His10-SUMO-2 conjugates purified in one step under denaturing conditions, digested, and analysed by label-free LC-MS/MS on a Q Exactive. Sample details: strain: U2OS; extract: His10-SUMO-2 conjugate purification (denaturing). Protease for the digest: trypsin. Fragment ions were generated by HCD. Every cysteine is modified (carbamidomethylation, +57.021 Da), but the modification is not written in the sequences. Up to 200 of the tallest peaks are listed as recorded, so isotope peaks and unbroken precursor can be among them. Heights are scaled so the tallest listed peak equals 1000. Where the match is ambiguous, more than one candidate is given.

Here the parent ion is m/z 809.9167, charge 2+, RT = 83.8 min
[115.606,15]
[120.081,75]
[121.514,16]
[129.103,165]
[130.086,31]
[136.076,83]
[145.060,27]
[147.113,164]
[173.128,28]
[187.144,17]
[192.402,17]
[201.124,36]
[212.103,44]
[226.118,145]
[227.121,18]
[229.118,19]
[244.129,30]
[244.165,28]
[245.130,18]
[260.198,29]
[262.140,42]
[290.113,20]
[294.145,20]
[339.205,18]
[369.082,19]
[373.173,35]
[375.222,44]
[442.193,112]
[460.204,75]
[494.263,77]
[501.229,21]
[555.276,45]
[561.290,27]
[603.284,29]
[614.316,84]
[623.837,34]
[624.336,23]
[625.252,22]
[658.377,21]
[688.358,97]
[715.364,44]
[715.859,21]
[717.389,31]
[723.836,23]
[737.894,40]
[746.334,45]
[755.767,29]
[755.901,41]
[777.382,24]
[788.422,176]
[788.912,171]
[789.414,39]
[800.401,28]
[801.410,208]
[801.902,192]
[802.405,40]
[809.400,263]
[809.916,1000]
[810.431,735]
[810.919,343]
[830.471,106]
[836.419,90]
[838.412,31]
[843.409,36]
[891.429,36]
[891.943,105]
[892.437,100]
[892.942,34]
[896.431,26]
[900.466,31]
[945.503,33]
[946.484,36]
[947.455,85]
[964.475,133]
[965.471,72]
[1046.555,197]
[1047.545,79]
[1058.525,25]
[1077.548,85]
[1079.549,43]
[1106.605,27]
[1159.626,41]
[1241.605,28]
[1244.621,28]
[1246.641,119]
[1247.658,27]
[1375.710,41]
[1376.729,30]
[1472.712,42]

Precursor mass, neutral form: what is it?
1617.819 Da, calculated as (m/z − 1.00728) × 2.

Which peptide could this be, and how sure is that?
1. [Carbamyl]-TVESITDIRADIDK - 0.99

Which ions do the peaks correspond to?
y1-H2O	129.103
y1-NH3	130.086
b1	145.060
y1	147.113
int. SI-CO	173.128
int. SI	201.124
b2-H2O	226.118
b2-H2O M+1	227.121
int. VE	229.118
b2	244.129
y2	262.140
b3	373.173
y3	375.222
b4-H2O	442.193
b4	460.204
b5-H2O	555.276
y5	561.290
y11++	623.837
y11++ M+1	624.336
y12++	688.358
y6	717.389
y13++	737.894
precursor-NH3++	801.410
precursor++	809.916
y7	830.471
y8	945.503
y9	1046.555
y10	1159.626
b11	1244.621
y12	1375.710
b13	1472.712

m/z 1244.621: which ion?
m/z 1244.621 is identified as b11, representing the first 11 residues (TVESITDIRAD), charge 1+.